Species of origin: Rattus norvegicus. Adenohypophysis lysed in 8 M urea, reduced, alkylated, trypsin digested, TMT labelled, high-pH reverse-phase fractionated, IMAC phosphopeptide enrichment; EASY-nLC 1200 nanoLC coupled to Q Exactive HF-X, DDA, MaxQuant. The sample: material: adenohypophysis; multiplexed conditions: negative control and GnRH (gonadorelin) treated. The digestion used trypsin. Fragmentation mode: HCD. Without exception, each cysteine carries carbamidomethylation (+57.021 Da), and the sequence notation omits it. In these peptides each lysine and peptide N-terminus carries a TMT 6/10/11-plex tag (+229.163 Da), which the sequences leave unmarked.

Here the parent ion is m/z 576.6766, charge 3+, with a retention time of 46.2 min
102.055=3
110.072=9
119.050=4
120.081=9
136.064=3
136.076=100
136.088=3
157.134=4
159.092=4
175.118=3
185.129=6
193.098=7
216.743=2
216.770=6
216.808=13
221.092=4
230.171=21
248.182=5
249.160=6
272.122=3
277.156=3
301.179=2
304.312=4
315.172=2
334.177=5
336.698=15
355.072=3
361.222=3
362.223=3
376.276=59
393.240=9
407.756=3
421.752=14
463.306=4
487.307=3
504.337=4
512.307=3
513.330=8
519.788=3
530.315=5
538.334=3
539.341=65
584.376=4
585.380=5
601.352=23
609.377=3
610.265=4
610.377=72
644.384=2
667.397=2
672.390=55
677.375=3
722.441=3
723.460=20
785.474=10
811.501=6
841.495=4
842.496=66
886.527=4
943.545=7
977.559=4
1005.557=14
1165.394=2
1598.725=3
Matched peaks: y1 +K at 376.276, y2 +Y at 539.341, y3 +A at 610.377, y4 +L at 723.460, y5 +Y at 886.527, y6 +G at 943.545, b4 at 530.315, b5 +A at 601.352, b6 +A at 672.390, b7 +L at 785.474, b8 +G at 842.496, b9 +Y at 1005.557, b4-H2O at 512.307, a9 at 977.559, internal AL-CO at 157.134, internal AL at 185.129, internal GY-CO at 193.098, internal GY at 221.092, internal YL-CO at 249.160, internal YL at 277.156, internal LGY at 334.177, imm(Y) at 136.076, tag ion at 230.171
Best candidate: AAGTAALGYLAYK 99%
Mods: only the fixed ones; Calculated monoisotopic mass: 1727.0024 Da; Precursor mass error: +3.2 ppm; Share of listed intensity explained: 75%; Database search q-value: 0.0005; Protein: CDGSH iron-sulfur domain-containing protein 1 (Cisd1, B0K020); Organism: Rattus norvegicus; Specificity: one end was not made by the enzyme; Order not fixed by the main ion series: A1-T4